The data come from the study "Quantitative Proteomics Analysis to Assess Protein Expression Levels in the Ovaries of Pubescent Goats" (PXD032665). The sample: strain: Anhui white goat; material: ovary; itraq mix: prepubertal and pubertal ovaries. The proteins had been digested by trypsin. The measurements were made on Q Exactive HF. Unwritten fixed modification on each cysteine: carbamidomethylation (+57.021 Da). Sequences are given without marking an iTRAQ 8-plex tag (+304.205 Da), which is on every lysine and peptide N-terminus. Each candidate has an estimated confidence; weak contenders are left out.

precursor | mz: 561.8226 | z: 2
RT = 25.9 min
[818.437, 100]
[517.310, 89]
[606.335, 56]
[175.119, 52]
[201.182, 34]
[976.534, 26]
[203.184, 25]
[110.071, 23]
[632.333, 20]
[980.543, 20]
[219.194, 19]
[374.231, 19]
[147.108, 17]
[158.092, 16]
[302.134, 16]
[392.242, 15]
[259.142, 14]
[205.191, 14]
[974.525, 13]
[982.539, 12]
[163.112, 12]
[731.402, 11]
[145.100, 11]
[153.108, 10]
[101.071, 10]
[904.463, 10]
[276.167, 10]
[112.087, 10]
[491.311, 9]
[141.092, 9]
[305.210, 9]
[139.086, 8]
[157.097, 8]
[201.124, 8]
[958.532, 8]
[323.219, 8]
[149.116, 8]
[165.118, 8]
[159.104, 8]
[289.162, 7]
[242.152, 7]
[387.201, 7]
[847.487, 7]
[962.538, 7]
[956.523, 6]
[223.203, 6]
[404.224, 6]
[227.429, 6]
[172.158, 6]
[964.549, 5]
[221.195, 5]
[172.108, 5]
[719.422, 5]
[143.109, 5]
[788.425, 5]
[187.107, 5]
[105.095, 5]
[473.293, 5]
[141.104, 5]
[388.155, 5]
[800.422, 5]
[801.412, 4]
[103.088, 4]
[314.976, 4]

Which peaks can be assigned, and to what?
517.310: y4; 606.335: b3; 175.119: y1; 632.333: y5; 158.092: y1-NH3; 392.242: b1; 259.142: y2-NH3; 731.402: y6; 101.071: imm(Q); 276.167: y2; 112.087: imm(R-NH3); 491.311: b2; 305.210: tag ion; 387.201: y3-NH3; 847.487: b5; 404.224: y3; 719.422: b4; 473.293: b2-H2O

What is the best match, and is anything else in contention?
SVDLQTR
Est. probability: 0.99

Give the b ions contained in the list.
b1, b2, b3, b4 and b5.

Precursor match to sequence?
The m/z calculates to 561.8246, so the error is -3.6 ppm.

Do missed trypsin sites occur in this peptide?
The peptide contains none.